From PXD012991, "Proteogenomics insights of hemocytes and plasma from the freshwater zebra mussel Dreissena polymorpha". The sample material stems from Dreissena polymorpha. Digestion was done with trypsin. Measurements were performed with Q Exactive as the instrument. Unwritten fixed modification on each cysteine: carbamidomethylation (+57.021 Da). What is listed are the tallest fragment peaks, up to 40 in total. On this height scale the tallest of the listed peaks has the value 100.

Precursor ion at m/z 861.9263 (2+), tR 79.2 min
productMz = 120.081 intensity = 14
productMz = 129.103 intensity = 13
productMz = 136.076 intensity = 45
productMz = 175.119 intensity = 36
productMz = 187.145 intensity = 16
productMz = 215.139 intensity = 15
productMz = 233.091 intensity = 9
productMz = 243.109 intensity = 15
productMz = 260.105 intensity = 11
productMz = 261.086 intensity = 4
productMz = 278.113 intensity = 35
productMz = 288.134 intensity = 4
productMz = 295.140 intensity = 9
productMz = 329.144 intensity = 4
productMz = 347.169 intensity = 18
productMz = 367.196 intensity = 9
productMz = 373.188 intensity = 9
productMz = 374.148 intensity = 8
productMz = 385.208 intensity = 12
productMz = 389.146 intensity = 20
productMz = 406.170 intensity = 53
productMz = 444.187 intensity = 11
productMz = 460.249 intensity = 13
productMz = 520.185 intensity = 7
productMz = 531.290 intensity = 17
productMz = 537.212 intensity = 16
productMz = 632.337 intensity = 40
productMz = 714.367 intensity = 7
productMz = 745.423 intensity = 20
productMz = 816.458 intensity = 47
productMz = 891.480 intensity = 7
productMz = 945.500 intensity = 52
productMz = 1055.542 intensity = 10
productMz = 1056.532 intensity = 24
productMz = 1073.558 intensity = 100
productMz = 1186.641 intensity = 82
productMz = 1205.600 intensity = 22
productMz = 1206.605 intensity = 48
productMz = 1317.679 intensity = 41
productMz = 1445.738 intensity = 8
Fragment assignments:
ion	m/z
y1	175.119
y3	347.169
y4	460.249
y5	531.290
y6	632.337
y7	745.423
y8	816.458
y9	945.500
y10	1073.558
y11	1186.641
y12	1317.679
y13	1445.738
b2	278.113
b3	406.170
b4	537.212
y10-H2O	1055.542
y10-NH3	1056.532
y13-H2O++	714.367
b2-H2O	260.105
b2-NH3	261.086
b3-NH3	389.146
b4-NH3	520.185
int IT-CO	187.145
int IT	215.139
int NQ	243.109
int QEA	329.144
int QMI	373.188
int NQM	374.148
immonium Y	136.076
Interpretation: YNQMIQEAITALGDR
Chance of being right: 99%
PTMs: none
Molecular formula: C73H119N21O25S
Mass error: -1.5 ppm
Intensity explained: 83%
Protein match: H15 domain-containing protein (DPMN_015106, A0A9D4S571)
Neutral mass: 1721.838 Da